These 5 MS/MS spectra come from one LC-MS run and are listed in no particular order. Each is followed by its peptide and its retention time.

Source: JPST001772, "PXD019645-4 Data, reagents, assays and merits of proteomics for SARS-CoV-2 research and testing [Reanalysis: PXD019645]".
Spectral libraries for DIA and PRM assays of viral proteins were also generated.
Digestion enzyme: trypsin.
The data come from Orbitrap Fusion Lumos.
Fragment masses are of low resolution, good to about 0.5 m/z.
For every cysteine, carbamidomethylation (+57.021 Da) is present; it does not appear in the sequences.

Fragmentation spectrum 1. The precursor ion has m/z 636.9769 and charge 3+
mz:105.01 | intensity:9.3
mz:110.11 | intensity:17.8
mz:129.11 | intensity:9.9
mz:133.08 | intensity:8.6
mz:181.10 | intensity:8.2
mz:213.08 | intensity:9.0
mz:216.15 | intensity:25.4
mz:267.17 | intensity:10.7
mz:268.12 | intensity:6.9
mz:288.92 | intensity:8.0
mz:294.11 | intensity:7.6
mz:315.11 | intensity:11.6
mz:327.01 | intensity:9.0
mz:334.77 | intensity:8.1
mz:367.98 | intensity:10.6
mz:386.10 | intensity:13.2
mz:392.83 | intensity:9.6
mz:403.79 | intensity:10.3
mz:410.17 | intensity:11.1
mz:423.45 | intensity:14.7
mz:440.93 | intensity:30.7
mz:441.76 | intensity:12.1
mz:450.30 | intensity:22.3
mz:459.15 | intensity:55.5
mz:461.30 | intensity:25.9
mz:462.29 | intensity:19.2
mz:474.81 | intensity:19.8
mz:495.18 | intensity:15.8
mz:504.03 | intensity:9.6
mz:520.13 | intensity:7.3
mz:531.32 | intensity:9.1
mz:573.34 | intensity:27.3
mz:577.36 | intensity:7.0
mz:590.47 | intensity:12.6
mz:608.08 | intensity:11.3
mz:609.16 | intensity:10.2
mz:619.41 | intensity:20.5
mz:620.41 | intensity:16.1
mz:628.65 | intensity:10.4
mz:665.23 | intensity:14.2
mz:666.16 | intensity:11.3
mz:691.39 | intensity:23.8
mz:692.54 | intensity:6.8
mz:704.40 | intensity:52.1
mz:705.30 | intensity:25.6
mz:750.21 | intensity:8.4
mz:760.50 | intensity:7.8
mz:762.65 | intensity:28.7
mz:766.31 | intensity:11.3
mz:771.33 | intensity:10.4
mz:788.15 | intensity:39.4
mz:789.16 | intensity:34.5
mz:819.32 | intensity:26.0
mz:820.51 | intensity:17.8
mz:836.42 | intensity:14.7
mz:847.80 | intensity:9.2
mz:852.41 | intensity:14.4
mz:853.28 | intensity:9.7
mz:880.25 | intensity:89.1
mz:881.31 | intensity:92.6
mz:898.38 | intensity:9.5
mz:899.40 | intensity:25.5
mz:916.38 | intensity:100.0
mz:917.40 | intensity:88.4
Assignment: SQGLHENNIPDNETGRK
Conf.: 99%
Interpreted peaks:
mz:105.01 | intensity:9.3 | label:none
mz:110.11 | intensity:17.8 | label:immonium H
mz:129.11 | intensity:9.9 | label:y1-H2O+
mz:133.08 | intensity:8.6 | label:none
mz:181.10 | intensity:8.2 | label:none
mz:213.08 | intensity:9.0 | label:none
mz:216.15 | intensity:25.4 | label:b2+
mz:267.17 | intensity:10.7 | label:none
mz:268.12 | intensity:6.9 | label:none
mz:288.92 | intensity:8.0 | label:none
mz:294.11 | intensity:7.6 | label:none
mz:315.11 | intensity:11.6 | label:none
mz:327.01 | intensity:9.0 | label:none
mz:334.77 | intensity:8.1 | label:none
mz:367.98 | intensity:10.6 | label:none
mz:386.10 | intensity:13.2 | label:b4+
mz:392.83 | intensity:9.6 | label:none
mz:403.79 | intensity:10.3 | label:none
mz:410.17 | intensity:11.1 | label:none
mz:423.45 | intensity:14.7 | label:none
mz:440.93 | intensity:30.7 | label:b8++
mz:441.76 | intensity:12.1 | label:none
mz:450.30 | intensity:22.3 | label:none
mz:459.15 | intensity:55.5 | label:y8++
mz:461.30 | intensity:25.9 | label:y4+
mz:462.29 | intensity:19.2 | label:none
mz:474.81 | intensity:19.8 | label:none
mz:495.18 | intensity:15.8 | label:none
mz:504.03 | intensity:9.6 | label:none
mz:520.13 | intensity:7.3 | label:none
mz:531.32 | intensity:9.1 | label:none
mz:573.34 | intensity:27.3 | label:none
mz:577.36 | intensity:7.0 | label:none
mz:590.47 | intensity:12.6 | label:y5+
mz:608.08 | intensity:11.3 | label:none
mz:609.16 | intensity:10.2 | label:none
mz:619.41 | intensity:20.5 | label:none
mz:620.41 | intensity:16.1 | label:none
mz:628.65 | intensity:10.4 | label:none
mz:665.23 | intensity:14.2 | label:none
mz:666.16 | intensity:11.3 | label:none
mz:691.39 | intensity:23.8 | label:none
mz:692.54 | intensity:6.8 | label:none
mz:704.40 | intensity:52.1 | label:y6+
mz:705.30 | intensity:25.6 | label:y6+ isotope
mz:750.21 | intensity:8.4 | label:none
mz:760.50 | intensity:7.8 | label:none
mz:762.65 | intensity:28.7 | label:y13++
mz:766.31 | intensity:11.3 | label:b7+
mz:771.33 | intensity:10.4 | label:none
mz:788.15 | intensity:39.4 | label:none
mz:789.16 | intensity:34.5 | label:none
mz:819.32 | intensity:26.0 | label:y7+
mz:820.51 | intensity:17.8 | label:y7+ isotope
mz:836.42 | intensity:14.7 | label:none
mz:847.80 | intensity:9.2 | label:none
mz:852.41 | intensity:14.4 | label:none
mz:853.28 | intensity:9.7 | label:none
mz:880.25 | intensity:89.1 | label:b8+
mz:881.31 | intensity:92.6 | label:none
mz:898.38 | intensity:9.5 | label:none
mz:899.40 | intensity:25.5 | label:none
mz:916.38 | intensity:100.0 | label:y8+
mz:917.40 | intensity:88.4 | label:none
RT: 4.0 min

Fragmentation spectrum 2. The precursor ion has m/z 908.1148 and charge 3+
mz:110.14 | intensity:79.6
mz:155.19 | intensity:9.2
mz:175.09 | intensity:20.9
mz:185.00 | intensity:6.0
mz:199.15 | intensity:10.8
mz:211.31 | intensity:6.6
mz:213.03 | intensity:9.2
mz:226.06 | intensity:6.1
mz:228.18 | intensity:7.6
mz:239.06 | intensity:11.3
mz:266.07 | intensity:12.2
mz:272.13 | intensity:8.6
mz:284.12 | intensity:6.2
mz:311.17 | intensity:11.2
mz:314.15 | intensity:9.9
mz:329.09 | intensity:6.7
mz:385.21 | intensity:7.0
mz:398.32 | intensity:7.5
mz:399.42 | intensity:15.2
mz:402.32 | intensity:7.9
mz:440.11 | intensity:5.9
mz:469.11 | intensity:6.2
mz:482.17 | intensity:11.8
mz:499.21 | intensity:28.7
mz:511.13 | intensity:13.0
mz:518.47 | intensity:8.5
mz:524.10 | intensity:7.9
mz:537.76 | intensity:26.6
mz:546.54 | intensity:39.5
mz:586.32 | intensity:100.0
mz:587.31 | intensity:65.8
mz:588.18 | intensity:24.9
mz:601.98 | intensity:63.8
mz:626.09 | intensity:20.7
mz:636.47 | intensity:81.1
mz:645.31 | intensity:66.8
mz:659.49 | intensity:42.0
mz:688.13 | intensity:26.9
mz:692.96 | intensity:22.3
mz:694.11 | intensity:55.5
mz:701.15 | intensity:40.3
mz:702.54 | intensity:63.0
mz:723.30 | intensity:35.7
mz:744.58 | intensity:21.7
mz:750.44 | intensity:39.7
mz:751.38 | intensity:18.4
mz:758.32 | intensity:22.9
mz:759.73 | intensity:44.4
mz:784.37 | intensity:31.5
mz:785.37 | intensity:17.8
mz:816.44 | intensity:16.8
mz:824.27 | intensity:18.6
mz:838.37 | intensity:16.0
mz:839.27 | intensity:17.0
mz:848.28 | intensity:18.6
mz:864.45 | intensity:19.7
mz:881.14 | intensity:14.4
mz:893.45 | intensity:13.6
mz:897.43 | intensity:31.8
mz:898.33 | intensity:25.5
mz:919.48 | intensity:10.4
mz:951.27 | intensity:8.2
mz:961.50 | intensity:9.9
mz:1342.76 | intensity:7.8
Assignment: DPGEARPDITHQSLLMLM[+15.9949]DSPLNR
Conf.: 95%
Interpreted peaks:
mz:110.14 | intensity:79.6 | label:immonium H
mz:155.19 | intensity:9.2 | label:none
mz:175.09 | intensity:20.9 | label:y1+
mz:185.00 | intensity:6.0 | label:a2+
mz:199.15 | intensity:10.8 | label:none
mz:211.31 | intensity:6.6 | label:none
mz:213.03 | intensity:9.2 | label:b2+
mz:226.06 | intensity:6.1 | label:none
mz:228.18 | intensity:7.6 | label:none
mz:239.06 | intensity:11.3 | label:none
mz:266.07 | intensity:12.2 | label:none
mz:272.13 | intensity:8.6 | label:y2-NH3+
mz:284.12 | intensity:6.2 | label:none
mz:311.17 | intensity:11.2 | label:none
mz:314.15 | intensity:9.9 | label:b6++
mz:329.09 | intensity:6.7 | label:none
mz:385.21 | intensity:7.0 | label:y3-NH3+
mz:398.32 | intensity:7.5 | label:none
mz:399.42 | intensity:15.2 | label:none
mz:402.32 | intensity:7.9 | label:y3+
mz:440.11 | intensity:5.9 | label:b12+++
mz:469.11 | intensity:6.2 | label:b13+++
mz:482.17 | intensity:11.8 | label:y4-NH3+
mz:499.21 | intensity:28.7 | label:y4+
mz:511.13 | intensity:13.0 | label:none
mz:518.47 | intensity:8.5 | label:none
mz:524.10 | intensity:7.9 | label:none
mz:537.76 | intensity:26.6 | label:none
mz:546.54 | intensity:39.5 | label:none
mz:586.32 | intensity:100.0 | label:y5+
mz:587.31 | intensity:65.8 | label:none
mz:588.18 | intensity:24.9 | label:none
mz:601.98 | intensity:63.8 | label:none
mz:626.09 | intensity:20.7 | label:none
mz:636.47 | intensity:81.1 | label:none
mz:645.31 | intensity:66.8 | label:none
mz:659.49 | intensity:42.0 | label:b12++
mz:688.13 | intensity:26.9 | label:none
mz:692.96 | intensity:22.3 | label:none
mz:694.11 | intensity:55.5 | label:none
mz:701.15 | intensity:40.3 | label:y6+
mz:702.54 | intensity:63.0 | label:none
mz:723.30 | intensity:35.7 | label:b7+
mz:744.58 | intensity:21.7 | label:none
mz:750.44 | intensity:39.7 | label:b14-H2O++
mz:751.38 | intensity:18.4 | label:none
mz:758.32 | intensity:22.9 | label:y13-H2O++
mz:759.73 | intensity:44.4 | label:b14++
mz:784.37 | intensity:31.5 | label:none
mz:785.37 | intensity:17.8 | label:none
mz:816.44 | intensity:16.8 | label:none
mz:824.27 | intensity:18.6 | label:none
mz:838.37 | intensity:16.0 | label:b8+
mz:839.27 | intensity:17.0 | label:none
mz:848.28 | intensity:18.6 | label:y7+
mz:864.45 | intensity:19.7 | label:none
mz:881.14 | intensity:14.4 | label:none
mz:893.45 | intensity:13.6 | label:none
mz:897.43 | intensity:31.8 | label:none
mz:898.33 | intensity:25.5 | label:none
mz:919.48 | intensity:10.4 | label:none
mz:951.27 | intensity:8.2 | label:none
mz:961.50 | intensity:9.9 | label:y8+
mz:1342.76 | intensity:7.8 | label:none
RT: 12.9 min

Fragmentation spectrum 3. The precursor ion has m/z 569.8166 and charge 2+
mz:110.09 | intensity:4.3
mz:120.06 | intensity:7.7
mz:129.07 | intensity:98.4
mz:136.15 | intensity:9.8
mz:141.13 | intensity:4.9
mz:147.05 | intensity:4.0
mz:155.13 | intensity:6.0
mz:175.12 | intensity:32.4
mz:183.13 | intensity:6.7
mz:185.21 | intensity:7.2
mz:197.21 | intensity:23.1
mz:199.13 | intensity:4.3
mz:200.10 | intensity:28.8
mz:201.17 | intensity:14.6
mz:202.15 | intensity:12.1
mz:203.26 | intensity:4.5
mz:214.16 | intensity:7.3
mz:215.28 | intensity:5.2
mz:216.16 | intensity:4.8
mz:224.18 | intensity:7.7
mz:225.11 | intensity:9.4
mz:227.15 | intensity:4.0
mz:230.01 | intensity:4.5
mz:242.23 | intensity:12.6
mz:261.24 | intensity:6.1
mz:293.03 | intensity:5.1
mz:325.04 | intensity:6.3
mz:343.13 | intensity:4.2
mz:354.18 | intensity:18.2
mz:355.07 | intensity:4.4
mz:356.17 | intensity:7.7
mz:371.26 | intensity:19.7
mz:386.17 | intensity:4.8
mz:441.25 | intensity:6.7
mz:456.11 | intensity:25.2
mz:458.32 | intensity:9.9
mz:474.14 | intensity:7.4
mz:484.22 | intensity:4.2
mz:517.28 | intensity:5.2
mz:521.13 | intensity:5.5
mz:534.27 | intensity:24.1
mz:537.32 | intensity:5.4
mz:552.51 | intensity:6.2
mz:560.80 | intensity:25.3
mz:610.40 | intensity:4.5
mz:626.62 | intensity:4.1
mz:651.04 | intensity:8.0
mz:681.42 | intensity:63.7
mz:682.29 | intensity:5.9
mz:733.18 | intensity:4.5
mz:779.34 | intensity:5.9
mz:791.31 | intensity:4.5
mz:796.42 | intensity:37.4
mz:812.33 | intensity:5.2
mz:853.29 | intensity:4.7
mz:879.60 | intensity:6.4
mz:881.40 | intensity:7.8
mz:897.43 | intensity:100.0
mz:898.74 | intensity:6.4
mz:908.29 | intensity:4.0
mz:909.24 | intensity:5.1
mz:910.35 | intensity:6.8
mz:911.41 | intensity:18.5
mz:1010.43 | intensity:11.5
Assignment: KLTDFYPVR
Conf.: 99%
Interpreted peaks:
mz:110.09 | intensity:4.3 | label:none
mz:120.06 | intensity:7.7 | label:immonium F
mz:129.07 | intensity:98.4 | label:none
mz:136.15 | intensity:9.8 | label:immonium Y
mz:141.13 | intensity:4.9 | label:none
mz:147.05 | intensity:4.0 | label:none
mz:155.13 | intensity:6.0 | label:none
mz:175.12 | intensity:32.4 | label:y1+
mz:183.13 | intensity:6.7 | label:none
mz:185.21 | intensity:7.2 | label:none
mz:197.21 | intensity:23.1 | label:none
mz:199.13 | intensity:4.3 | label:none
mz:200.10 | intensity:28.8 | label:none
mz:201.17 | intensity:14.6 | label:none
mz:202.15 | intensity:12.1 | label:none
mz:203.26 | intensity:4.5 | label:none
mz:214.16 | intensity:7.3 | label:a2+
mz:215.28 | intensity:5.2 | label:none
mz:216.16 | intensity:4.8 | label:none
mz:224.18 | intensity:7.7 | label:b2-H2O+
mz:225.11 | intensity:9.4 | label:b2-NH3+
mz:227.15 | intensity:4.0 | label:none
mz:230.01 | intensity:4.5 | label:none
mz:242.23 | intensity:12.6 | label:b2+
mz:261.24 | intensity:6.1 | label:none
mz:293.03 | intensity:5.1 | label:none
mz:325.04 | intensity:6.3 | label:none
mz:343.13 | intensity:4.2 | label:b3+
mz:354.18 | intensity:18.2 | label:y3-NH3+
mz:355.07 | intensity:4.4 | label:y3-NH3+ isotope
mz:356.17 | intensity:7.7 | label:none
mz:371.26 | intensity:19.7 | label:y3+
mz:386.17 | intensity:4.8 | label:none
mz:441.25 | intensity:6.7 | label:b4-NH3+
mz:456.11 | intensity:25.2 | label:none
mz:458.32 | intensity:9.9 | label:b4+
mz:474.14 | intensity:7.4 | label:none
mz:484.22 | intensity:4.2 | label:none
mz:517.28 | intensity:5.2 | label:y4-NH3+
mz:521.13 | intensity:5.5 | label:none
mz:534.27 | intensity:24.1 | label:y4+
mz:537.32 | intensity:5.4 | label:none
mz:552.51 | intensity:6.2 | label:none
mz:560.80 | intensity:25.3 | label:precursor-H2O++
mz:610.40 | intensity:4.5 | label:none
mz:626.62 | intensity:4.1 | label:none
mz:651.04 | intensity:8.0 | label:none
mz:681.42 | intensity:63.7 | label:y5+
mz:682.29 | intensity:5.9 | label:y5+ isotope
mz:733.18 | intensity:4.5 | label:none
mz:779.34 | intensity:5.9 | label:y6-NH3+
mz:791.31 | intensity:4.5 | label:none
mz:796.42 | intensity:37.4 | label:y6+
mz:812.33 | intensity:5.2 | label:none
mz:853.29 | intensity:4.7 | label:none
mz:879.60 | intensity:6.4 | label:none
mz:881.40 | intensity:7.8 | label:none
mz:897.43 | intensity:100.0 | label:y7+
mz:898.74 | intensity:6.4 | label:none
mz:908.29 | intensity:4.0 | label:none
mz:909.24 | intensity:5.1 | label:none
mz:910.35 | intensity:6.8 | label:none
mz:911.41 | intensity:18.5 | label:none
mz:1010.43 | intensity:11.5 | label:y8+
RT: 8.5 min

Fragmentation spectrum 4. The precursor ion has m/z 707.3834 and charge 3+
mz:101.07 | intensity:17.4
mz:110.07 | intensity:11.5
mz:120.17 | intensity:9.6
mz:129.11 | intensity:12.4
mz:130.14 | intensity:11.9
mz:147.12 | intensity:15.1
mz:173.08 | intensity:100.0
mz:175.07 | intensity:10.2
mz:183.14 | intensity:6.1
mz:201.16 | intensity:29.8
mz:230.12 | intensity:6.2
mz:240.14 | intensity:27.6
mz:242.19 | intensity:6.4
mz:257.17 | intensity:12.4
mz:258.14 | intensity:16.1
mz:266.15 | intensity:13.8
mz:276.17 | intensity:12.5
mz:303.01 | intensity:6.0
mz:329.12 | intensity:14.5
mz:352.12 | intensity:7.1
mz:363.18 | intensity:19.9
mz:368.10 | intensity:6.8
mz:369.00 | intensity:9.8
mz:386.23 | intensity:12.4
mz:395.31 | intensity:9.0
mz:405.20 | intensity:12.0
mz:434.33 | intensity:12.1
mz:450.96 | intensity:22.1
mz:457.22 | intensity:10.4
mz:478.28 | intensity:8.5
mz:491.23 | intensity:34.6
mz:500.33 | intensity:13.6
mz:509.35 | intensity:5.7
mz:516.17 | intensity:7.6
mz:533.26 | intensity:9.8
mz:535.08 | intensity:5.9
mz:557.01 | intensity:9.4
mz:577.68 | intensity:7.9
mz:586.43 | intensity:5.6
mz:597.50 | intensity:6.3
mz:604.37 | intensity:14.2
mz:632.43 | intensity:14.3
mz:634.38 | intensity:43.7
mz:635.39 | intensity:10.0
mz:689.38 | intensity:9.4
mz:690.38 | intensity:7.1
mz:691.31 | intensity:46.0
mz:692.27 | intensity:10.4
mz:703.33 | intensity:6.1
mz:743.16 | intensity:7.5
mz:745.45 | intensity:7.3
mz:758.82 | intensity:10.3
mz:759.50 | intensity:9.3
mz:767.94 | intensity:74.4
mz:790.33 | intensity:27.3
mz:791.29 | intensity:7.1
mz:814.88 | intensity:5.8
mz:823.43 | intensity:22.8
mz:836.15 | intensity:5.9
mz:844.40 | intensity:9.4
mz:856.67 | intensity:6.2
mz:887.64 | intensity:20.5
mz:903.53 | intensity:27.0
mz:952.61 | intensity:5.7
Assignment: SLQQEPGIHQVLVSLGASEK
Conf.: 99%
Interpreted peaks:
mz:101.07 | intensity:17.4 | label:none
mz:110.07 | intensity:11.5 | label:immonium H
mz:120.17 | intensity:9.6 | label:none
mz:129.11 | intensity:12.4 | label:y1-H2O+
mz:130.14 | intensity:11.9 | label:none
mz:147.12 | intensity:15.1 | label:y1+
mz:173.08 | intensity:100.0 | label:a2+
mz:175.07 | intensity:10.2 | label:none
mz:183.14 | intensity:6.1 | label:b2-H2O+
mz:201.16 | intensity:29.8 | label:b2+
mz:230.12 | intensity:6.2 | label:none
mz:240.14 | intensity:27.6 | label:none
mz:242.19 | intensity:6.4 | label:none
mz:257.17 | intensity:12.4 | label:none
mz:258.14 | intensity:16.1 | label:y2-H2O+
mz:266.15 | intensity:13.8 | label:none
mz:276.17 | intensity:12.5 | label:y2+
mz:303.01 | intensity:6.0 | label:none
mz:329.12 | intensity:14.5 | label:b3+
mz:352.12 | intensity:7.1 | label:none
mz:363.18 | intensity:19.9 | label:y3+
mz:368.10 | intensity:6.8 | label:none
mz:369.00 | intensity:9.8 | label:none
mz:386.23 | intensity:12.4 | label:none
mz:395.31 | intensity:9.0 | label:none
mz:405.20 | intensity:12.0 | label:none
mz:434.33 | intensity:12.1 | label:y4+
mz:450.96 | intensity:22.1 | label:none
mz:457.22 | intensity:10.4 | label:b4+
mz:478.28 | intensity:8.5 | label:none
mz:491.23 | intensity:34.6 | label:y5+
mz:500.33 | intensity:13.6 | label:none
mz:509.35 | intensity:5.7 | label:none
mz:516.17 | intensity:7.6 | label:none
mz:533.26 | intensity:9.8 | label:none
mz:535.08 | intensity:5.9 | label:none
mz:557.01 | intensity:9.4 | label:y11-H2O++
mz:577.68 | intensity:7.9 | label:none
mz:586.43 | intensity:5.6 | label:none
mz:597.50 | intensity:6.3 | label:none
mz:604.37 | intensity:14.2 | label:y6+
mz:632.43 | intensity:14.3 | label:none
mz:634.38 | intensity:43.7 | label:y12++
mz:635.39 | intensity:10.0 | label:none
mz:689.38 | intensity:9.4 | label:none
mz:690.38 | intensity:7.1 | label:none
mz:691.31 | intensity:46.0 | label:y7+
mz:692.27 | intensity:10.4 | label:y7+ isotope
mz:703.33 | intensity:6.1 | label:none
mz:743.16 | intensity:7.5 | label:none
mz:745.45 | intensity:7.3 | label:none
mz:758.82 | intensity:10.3 | label:none
mz:759.50 | intensity:9.3 | label:none
mz:767.94 | intensity:74.4 | label:y15++
mz:790.33 | intensity:27.3 | label:y8+
mz:791.29 | intensity:7.1 | label:y8+ isotope
mz:814.88 | intensity:5.8 | label:none
mz:823.43 | intensity:22.8 | label:none
mz:836.15 | intensity:5.9 | label:none
mz:844.40 | intensity:9.4 | label:none
mz:856.67 | intensity:6.2 | label:none
mz:887.64 | intensity:20.5 | label:y17-H2O++
mz:903.53 | intensity:27.0 | label:y9+
mz:952.61 | intensity:5.7 | label:none
RT: 12.0 min

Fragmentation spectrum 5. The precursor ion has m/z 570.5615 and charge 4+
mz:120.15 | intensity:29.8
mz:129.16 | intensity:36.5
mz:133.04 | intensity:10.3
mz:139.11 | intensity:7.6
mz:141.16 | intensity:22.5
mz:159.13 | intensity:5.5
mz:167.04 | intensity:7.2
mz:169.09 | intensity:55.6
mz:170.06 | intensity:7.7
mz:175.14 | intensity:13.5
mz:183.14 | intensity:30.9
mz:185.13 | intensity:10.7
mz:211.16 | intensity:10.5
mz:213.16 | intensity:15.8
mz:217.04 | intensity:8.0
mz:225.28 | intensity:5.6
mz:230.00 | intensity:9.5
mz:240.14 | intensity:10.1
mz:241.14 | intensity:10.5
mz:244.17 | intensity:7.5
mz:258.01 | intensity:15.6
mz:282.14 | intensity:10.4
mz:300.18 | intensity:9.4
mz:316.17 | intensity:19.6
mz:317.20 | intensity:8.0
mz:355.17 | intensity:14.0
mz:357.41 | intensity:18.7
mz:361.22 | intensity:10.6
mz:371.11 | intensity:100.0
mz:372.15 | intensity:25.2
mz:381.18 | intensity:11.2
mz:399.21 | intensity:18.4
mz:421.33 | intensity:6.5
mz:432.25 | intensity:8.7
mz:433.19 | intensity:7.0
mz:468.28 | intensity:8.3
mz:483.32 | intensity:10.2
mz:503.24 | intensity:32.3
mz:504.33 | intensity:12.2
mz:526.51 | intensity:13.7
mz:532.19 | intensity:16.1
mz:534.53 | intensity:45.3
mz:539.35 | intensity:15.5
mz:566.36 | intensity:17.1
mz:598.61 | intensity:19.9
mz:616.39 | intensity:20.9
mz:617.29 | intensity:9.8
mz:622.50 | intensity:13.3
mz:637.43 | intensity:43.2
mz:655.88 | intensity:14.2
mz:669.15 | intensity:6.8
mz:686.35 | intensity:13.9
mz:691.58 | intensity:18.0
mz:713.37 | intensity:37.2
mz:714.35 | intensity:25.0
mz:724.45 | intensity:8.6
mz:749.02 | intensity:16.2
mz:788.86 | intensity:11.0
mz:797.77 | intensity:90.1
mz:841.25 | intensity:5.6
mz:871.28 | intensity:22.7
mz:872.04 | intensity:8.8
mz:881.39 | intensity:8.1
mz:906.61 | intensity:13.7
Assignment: CPIPAFPDSVKPEKPLAASVR
Conf.: 99%
Interpreted peaks:
mz:120.15 | intensity:29.8 | label:immonium F
mz:129.16 | intensity:36.5 | label:none
mz:133.04 | intensity:10.3 | label:a1+
mz:139.11 | intensity:7.6 | label:none
mz:141.16 | intensity:22.5 | label:none
mz:159.13 | intensity:5.5 | label:none
mz:167.04 | intensity:7.2 | label:none
mz:169.09 | intensity:55.6 | label:none
mz:170.06 | intensity:7.7 | label:none
mz:175.14 | intensity:13.5 | label:y1+
mz:183.14 | intensity:30.9 | label:none
mz:185.13 | intensity:10.7 | label:none
mz:211.16 | intensity:10.5 | label:none
mz:213.16 | intensity:15.8 | label:none
mz:217.04 | intensity:8.0 | label:y4++
mz:225.28 | intensity:5.6 | label:none
mz:230.00 | intensity:9.5 | label:a2+
mz:240.14 | intensity:10.1 | label:none
mz:241.14 | intensity:10.5 | label:none
mz:244.17 | intensity:7.5 | label:none
mz:258.01 | intensity:15.6 | label:b2+
mz:282.14 | intensity:10.4 | label:none
mz:300.18 | intensity:9.4 | label:none
mz:316.17 | intensity:19.6 | label:none
mz:317.20 | intensity:8.0 | label:none
mz:355.17 | intensity:14.0 | label:none
mz:357.41 | intensity:18.7 | label:y7++
mz:361.22 | intensity:10.6 | label:y3+
mz:371.11 | intensity:100.0 | label:b3+
mz:372.15 | intensity:25.2 | label:b3+ isotope
mz:381.18 | intensity:11.2 | label:none
mz:399.21 | intensity:18.4 | label:none
mz:421.33 | intensity:6.5 | label:y8++
mz:432.25 | intensity:8.7 | label:y4+
mz:433.19 | intensity:7.0 | label:none
mz:468.28 | intensity:8.3 | label:b4+
mz:483.32 | intensity:10.2 | label:none
mz:503.24 | intensity:32.3 | label:y5+
mz:504.33 | intensity:12.2 | label:y5+ isotope
mz:526.51 | intensity:13.7 | label:none
mz:532.19 | intensity:16.1 | label:none
mz:534.53 | intensity:45.3 | label:y10++
mz:539.35 | intensity:15.5 | label:b5+
mz:566.36 | intensity:17.1 | label:none
mz:598.61 | intensity:19.9 | label:none
mz:616.39 | intensity:20.9 | label:y6+
mz:617.29 | intensity:9.8 | label:y6+ isotope
mz:622.50 | intensity:13.3 | label:none
mz:637.43 | intensity:43.2 | label:y18+++
mz:655.88 | intensity:14.2 | label:none
mz:669.15 | intensity:6.8 | label:none
mz:686.35 | intensity:13.9 | label:b6+
mz:691.58 | intensity:18.0 | label:y13++
mz:713.37 | intensity:37.2 | label:y7+
mz:714.35 | intensity:25.0 | label:none
mz:724.45 | intensity:8.6 | label:none
mz:749.02 | intensity:16.2 | label:y14++
mz:788.86 | intensity:11.0 | label:none
mz:797.77 | intensity:90.1 | label:y15++
mz:841.25 | intensity:5.6 | label:none
mz:871.28 | intensity:22.7 | label:y16++
mz:872.04 | intensity:8.8 | label:none
mz:881.39 | intensity:8.1 | label:none
mz:906.61 | intensity:13.7 | label:y17++
RT: 9.9 min